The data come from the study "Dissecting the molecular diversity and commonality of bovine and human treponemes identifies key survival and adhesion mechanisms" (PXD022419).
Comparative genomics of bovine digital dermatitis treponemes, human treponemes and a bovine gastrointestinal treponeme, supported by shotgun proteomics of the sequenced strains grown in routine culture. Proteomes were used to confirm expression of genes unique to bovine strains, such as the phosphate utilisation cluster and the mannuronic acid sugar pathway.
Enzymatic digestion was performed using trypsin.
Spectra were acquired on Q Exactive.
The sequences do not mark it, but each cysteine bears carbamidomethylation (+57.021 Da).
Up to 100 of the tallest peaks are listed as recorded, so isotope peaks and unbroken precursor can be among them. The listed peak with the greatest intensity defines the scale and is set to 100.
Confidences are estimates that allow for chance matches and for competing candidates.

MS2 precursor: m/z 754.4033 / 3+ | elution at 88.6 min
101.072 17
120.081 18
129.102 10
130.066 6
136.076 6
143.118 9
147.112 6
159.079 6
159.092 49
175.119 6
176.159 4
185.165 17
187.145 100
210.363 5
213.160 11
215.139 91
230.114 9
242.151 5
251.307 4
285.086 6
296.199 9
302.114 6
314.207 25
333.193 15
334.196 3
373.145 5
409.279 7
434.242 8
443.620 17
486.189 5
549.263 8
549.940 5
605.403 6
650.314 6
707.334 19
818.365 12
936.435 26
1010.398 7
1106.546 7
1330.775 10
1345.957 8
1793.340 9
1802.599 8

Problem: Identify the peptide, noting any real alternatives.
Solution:
1. TLVLTLWDAAAGLTQGTDTWK (almost certain)

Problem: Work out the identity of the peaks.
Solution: 147.112 (y1), 333.193 (y2), 434.242 (y3), 549.263 (y4), 650.314 (y5), 707.334 (y6), 936.435 (y8), 1106.546 (y10), 215.139 (b2), 314.207 (b3), 129.102 (y1-H2O), 818.365 (y7-NH3), 296.199 (b3-H2O), 409.279 (b4-H2O), 187.145 (a2), 185.165 (int(LV-CO)), 213.160 (int(LV)), 230.114 (int(TQ)), 242.151 (int(AGL)), 302.114 (int(WD)), 101.072 (immonium Q), 159.092 (immonium W), 334.196 (y2 13C)

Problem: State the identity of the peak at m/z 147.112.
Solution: m/z 147.112 is assigned as y1, that is, the last residue (K), charge 1+.

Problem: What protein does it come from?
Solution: Ig-like domain-containing protein (FUT82_04270, A0AAE6IS66, Treponema phagedenis), residues 2536 to 2556; number of other genes with the same peptide: 1.